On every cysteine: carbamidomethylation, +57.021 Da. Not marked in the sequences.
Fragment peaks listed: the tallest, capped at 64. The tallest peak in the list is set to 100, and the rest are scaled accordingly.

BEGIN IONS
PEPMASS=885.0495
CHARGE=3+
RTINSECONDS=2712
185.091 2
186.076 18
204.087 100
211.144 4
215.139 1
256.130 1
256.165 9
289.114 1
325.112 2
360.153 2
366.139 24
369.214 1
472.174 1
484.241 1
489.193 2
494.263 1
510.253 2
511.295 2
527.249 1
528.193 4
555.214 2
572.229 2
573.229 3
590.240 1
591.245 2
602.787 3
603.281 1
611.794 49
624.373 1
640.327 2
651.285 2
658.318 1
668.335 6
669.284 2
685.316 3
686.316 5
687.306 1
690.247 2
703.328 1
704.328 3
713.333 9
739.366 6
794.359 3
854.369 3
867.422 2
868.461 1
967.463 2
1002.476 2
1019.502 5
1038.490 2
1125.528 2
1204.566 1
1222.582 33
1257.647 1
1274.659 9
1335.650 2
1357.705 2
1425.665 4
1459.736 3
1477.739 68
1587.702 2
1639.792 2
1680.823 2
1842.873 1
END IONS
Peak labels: 1019.50 [y10], 510.25 [y10(2+)], 256.17 [b3 +AAI], 511.30 [b6 +PSA], 624.37 [b7 +L], 1002.48 [y10-NH3], 186.08 [HexNAc-H2O], 204.09 [HexNAc], 366.14 [HexHexNAc], 528.19 [Hex2HexNAc], 739.37 [Y1(2+)], 1274.66 [Y0], 1477.74 [Y1], 1680.82 [Y2], 1842.87 [Y3], 185.09 [internal-PS], 211.14 [internal-IP], 256.13 [internal-PSA], 289.11 [internal-NSS], 369.21 [internal-AIPS], 484.24 [internal-PSALD]
Sequences that fit:
1. AAIPSALDTN[+1378.4757]SSK	probable, 90%
Theoretical neutral mass: 2652.1271 Da | Error: -0.2 ppm | Protein: Galectin-3-binding protein (LGALS3BP, Q08380) | Organism: Homo sapiens | Residues whose order the peaks leave open: A1-I3, P4-A6, D8-K13

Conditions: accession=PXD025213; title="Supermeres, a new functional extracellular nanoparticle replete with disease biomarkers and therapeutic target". The biological source of the sample is Homo sapiens. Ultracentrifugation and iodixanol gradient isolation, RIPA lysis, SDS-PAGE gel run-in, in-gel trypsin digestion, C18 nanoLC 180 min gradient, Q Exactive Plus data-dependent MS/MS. Enzyme used for proteolysis: trypsin. Acquired on Q Exactive Plus with HCD.